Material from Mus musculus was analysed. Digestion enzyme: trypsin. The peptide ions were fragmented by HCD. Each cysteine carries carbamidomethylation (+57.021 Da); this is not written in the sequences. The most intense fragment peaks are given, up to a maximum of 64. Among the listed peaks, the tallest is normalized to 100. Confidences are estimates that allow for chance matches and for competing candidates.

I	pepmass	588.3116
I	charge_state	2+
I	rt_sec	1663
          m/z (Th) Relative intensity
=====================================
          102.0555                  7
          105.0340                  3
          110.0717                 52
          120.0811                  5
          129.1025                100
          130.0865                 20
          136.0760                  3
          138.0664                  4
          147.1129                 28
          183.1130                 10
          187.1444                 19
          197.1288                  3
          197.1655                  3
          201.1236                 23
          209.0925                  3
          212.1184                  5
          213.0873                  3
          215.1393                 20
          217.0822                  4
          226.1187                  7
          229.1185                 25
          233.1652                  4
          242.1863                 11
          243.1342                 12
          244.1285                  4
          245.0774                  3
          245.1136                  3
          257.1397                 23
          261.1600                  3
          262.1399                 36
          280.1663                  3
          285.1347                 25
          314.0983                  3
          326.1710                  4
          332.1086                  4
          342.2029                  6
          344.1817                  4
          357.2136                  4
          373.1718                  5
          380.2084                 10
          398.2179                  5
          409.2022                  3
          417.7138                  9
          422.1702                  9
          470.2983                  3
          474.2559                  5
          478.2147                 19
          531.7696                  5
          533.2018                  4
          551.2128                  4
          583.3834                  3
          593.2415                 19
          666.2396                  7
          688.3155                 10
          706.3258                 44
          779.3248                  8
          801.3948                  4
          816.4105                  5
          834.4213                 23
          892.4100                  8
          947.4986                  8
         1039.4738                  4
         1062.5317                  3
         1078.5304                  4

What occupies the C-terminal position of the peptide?
Lysine (K)

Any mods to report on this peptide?
None to report.

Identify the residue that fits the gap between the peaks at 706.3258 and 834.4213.
The residue matching the gap of 128.0955 is lysine (K), residue mass 128.0950.

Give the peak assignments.
immonium E at 102.0555, y1-H2O at 129.1025, y1-NH3 at 130.0865, y1 at 147.1129, a2 at 201.1236, int SE at 217.0822, b2 at 229.1185, int IK at 242.1863, y2-H2O at 244.1285, int ED at 245.0774, y2-NH3 at 245.1136, y2 at 262.1399, int DSE-H2O at 314.0983, int DSE at 332.1086, b3 at 342.2029, int DIK at 357.2136, y3-H2O at 373.1718, y7-NH3 2+ at 409.2022, y7 2+ at 417.7138, b4 at 470.2983, y8 2+ at 474.2559, y4 at 478.2147, y9 2+ at 531.7696, b5 at 583.3834, y5 at 593.2415, y6-H2O at 688.3155, y6 at 706.3258, y7-H2O at 816.4105, y7 at 834.4213, y8 at 947.4986, y9 at 1062.5317

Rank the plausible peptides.
LDIKLDSEDK
Confidence: 99%
Probable second peptide in the scan: HFILDECDK (2+), giving b2 at 285.1347, b3 at 398.2179, y3 at 422.1702, y4 at 551.2128, y5 at 666.2396, y6 at 779.3248, y7 at 892.4100, y8 at 1039.4738